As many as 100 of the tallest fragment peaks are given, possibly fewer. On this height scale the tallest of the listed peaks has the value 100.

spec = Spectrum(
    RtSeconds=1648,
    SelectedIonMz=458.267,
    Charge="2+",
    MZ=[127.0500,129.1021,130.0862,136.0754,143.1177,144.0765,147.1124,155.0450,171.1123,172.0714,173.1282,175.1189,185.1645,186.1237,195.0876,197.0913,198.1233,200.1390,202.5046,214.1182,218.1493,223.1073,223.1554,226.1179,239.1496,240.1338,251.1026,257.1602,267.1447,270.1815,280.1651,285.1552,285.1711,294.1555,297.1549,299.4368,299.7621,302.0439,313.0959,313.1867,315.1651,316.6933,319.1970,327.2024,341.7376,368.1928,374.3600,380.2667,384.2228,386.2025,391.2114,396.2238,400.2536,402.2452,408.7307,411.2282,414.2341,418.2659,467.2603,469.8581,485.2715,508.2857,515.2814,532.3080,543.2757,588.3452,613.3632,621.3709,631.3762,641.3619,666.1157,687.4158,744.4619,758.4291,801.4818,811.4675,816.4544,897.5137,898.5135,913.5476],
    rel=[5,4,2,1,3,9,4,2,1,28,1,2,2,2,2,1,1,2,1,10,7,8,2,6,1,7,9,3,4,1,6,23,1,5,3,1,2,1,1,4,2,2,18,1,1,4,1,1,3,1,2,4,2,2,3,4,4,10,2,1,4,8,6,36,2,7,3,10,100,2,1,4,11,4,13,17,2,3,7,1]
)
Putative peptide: NGIVNVTAK - confident
Molecular formula: C39H70N12O13 | Matched intensity: 66% | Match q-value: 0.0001
Peaks accounted for: y6 (631.3762); y5 (532.3080); b2 (172.0714); b3 (285.1552); y3 (319.1970); y8 (801.4818); y7 (744.4619); int. VN (214.1182); y4 (418.2659); a2 (144.0765); y2 (218.1493); y5-NH3 (515.2814); int. VNV (313.1867); b3-H2O (267.1447); int. VNVT (414.2341); y1 (147.1124); y1-H2O (129.1021); b4 (384.2228); int. GI-CO (143.1177); a3 (257.1602); y6-H2O (613.3632); int. NVT-H2O (297.1549); y1-NH3 (130.0862); int. NVT (315.1651); b2-NH3 (155.0450); y2-H2O (200.1390); y4-H2O (400.2536); int. VN-CO (186.1237); int. IVN (327.2024); int. GI (171.1123); int. NVTA (386.2025); int. GIV (270.1815)

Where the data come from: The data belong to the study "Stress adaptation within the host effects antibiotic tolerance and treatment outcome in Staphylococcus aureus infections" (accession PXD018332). Source species: Staphylococcus aureus. The sample: extract: insoluble protein fraction, trypsin digest. The protease used was trypsin. Tandem mass spectra were obtained on Q Exactive.